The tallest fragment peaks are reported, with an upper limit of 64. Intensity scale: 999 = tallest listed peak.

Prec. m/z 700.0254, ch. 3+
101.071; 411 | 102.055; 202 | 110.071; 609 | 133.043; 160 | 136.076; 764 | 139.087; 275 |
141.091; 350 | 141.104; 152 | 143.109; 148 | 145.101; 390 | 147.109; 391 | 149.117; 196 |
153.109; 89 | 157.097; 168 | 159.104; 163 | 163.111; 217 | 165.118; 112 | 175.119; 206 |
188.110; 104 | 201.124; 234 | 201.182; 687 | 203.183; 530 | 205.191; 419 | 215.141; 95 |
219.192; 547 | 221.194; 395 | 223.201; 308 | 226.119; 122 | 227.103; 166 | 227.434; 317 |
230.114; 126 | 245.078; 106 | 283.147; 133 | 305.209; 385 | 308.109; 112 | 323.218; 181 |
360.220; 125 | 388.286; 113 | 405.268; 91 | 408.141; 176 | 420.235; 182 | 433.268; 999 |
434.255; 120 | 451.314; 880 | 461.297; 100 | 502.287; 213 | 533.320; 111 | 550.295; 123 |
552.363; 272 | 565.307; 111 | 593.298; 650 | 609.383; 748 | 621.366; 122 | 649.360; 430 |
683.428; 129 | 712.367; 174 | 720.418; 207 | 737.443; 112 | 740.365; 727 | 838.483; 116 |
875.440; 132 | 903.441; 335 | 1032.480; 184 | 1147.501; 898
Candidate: [iTRAQ8plex]-QC[Carbamidomethyl]FYEDITQGTK[iTRAQ8plex]
Estimated probability: 99%
Alternatives: none
Molecular formula: C78[13C]14H144N22[15N]2O29S; Calculated monoisotopic mass: 2097.0662 Da; Precursor error: -5.6 ppm; Intensity explained: 48%; Bonds covered: 11 of 11; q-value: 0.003
Marked peaks: 451.31 [y1 +K[iTRAQ8plex]] | 552.36 [y2 +T] | 609.38 [y3 +G] | 737.44 [y4 +Q] | 838.48 [y5 +T] | 433.27 [b1 +[iTRAQ8plex]-Q] | 593.30 [b2 +C[Carbamidomethyl]] | 740.37 [b3 +F] | 903.44 [b4 +Y] | 1032.48 [b5 +E] | 1147.50 [b6 +D] | 720.42 [y4-NH3] | 360.22 [y4-H2O^2] | 405.27 [a1] | 565.31 [a2] | 712.37 [a3] | 875.44 [a4] | 408.14 [internal YED] | 101.07 [immonium Q] | 102.06 [immonium E] | 133.04 [immonium C(cam)] | 136.08 [immonium Y] | 305.21 [cleaved tag]

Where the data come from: Sample source (organism): Capra hircus. Sample details: strain: Anhui white goat; material: ovary; itraq mix: prepubertal and pubertal ovaries. The protease here was trypsin. Instrument = Q Exactive HF.